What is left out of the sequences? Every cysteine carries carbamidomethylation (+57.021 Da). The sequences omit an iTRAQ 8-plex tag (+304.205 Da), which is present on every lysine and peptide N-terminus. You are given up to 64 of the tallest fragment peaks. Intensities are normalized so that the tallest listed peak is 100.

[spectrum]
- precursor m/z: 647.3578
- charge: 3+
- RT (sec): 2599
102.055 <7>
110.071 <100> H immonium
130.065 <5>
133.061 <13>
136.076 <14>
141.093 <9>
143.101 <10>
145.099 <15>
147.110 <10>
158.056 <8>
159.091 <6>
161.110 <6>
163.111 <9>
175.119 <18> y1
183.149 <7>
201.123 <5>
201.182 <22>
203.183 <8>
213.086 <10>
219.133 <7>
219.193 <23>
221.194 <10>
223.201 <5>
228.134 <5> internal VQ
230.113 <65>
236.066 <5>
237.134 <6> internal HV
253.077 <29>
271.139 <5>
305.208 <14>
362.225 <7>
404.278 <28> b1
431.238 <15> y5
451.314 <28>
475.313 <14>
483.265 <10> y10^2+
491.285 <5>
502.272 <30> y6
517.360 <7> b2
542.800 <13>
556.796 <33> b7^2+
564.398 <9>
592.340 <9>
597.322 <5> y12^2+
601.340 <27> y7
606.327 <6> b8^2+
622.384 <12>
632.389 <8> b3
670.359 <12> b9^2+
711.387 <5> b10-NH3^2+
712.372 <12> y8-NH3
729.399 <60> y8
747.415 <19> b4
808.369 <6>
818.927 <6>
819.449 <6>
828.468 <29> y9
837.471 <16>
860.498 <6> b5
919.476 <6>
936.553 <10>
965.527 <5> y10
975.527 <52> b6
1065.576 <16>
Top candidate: VLDDLDHVQVAGGAAR
Assignment confidence: 0.99
Competing matches: n/a
Mods: only the fixed ones
Chemical formula: C76[13C]7H138N25[15N]O27
Calculated monoisotopic mass: 1939.0430 Da
Precursor mass error: +4.4 ppm
Backbone bonds with an ion: 12 of 15

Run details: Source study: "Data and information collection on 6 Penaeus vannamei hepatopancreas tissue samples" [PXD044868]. Taxonomy: Penaeus vannamei. Shrimp (Penaeus vannamei) were injected with dsRNA against interferon regulatory factor (PvIRF) or control EGFP dsRNA, then infected with white spot syndrome virus 12 h later. Hepatopancreas was collected 12 h after infection, pooled into three subgroups per group, and profiled by iTRAQ quantitative proteomics. The sample: material: hepatopancreas; treatment: white spot syndrome virus infection; time: 12 h post infection. Enzyme used for proteolysis: trypsin. These spectra were measured on Q Exactive HF.